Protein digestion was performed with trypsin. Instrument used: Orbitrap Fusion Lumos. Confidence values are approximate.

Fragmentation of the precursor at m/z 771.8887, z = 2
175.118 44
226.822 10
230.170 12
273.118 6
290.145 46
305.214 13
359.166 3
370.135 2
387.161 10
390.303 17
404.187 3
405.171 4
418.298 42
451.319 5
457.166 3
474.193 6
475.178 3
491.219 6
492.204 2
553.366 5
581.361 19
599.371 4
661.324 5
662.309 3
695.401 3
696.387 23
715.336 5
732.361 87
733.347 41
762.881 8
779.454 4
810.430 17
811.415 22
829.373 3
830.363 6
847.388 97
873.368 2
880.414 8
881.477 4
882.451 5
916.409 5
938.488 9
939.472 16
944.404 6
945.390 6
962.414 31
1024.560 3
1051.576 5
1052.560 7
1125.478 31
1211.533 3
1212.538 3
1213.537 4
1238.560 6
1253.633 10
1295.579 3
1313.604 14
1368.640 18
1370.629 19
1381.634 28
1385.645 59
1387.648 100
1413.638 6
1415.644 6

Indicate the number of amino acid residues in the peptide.
Length: 11 residues.

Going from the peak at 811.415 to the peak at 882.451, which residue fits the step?
The step is 71.036; alanine (A) has residue mass 71.037 and matches it.

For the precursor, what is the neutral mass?
It is 1541.763 Da, since (m/z − 1.00728) × 2 gives that value.

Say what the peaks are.
847.388 [y8], 732.361 [y7], 290.145 [y2], 175.118 [y1], 418.298 [b1], 1125.478 [y10], 962.414 [y9], 696.387 [b3], 811.415 [b4], 581.361 [b2], 390.303 [a1], 939.472 [b6], 305.214 [intact tag], 1253.633 [b9], 387.161 [y3-NH3], 762.881 [prec-H2O²⁺], 1052.560 [b7], 830.363 [y8-NH3], 273.118 [y2-NH3], 474.193 [y4-NH3], 945.390 [y9-NH3], 491.219 [y4], 944.404 [y9-H2O], 661.324 [y6], 882.451 [b5], 553.366 [a2], 715.336 [y7-NH3], 829.373 [y8-H2O], 1024.560 [a7], 404.187 [y3]

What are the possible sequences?
1. [TMTpro]-LYN[Deamidated]DAGISNDR: confident, 99%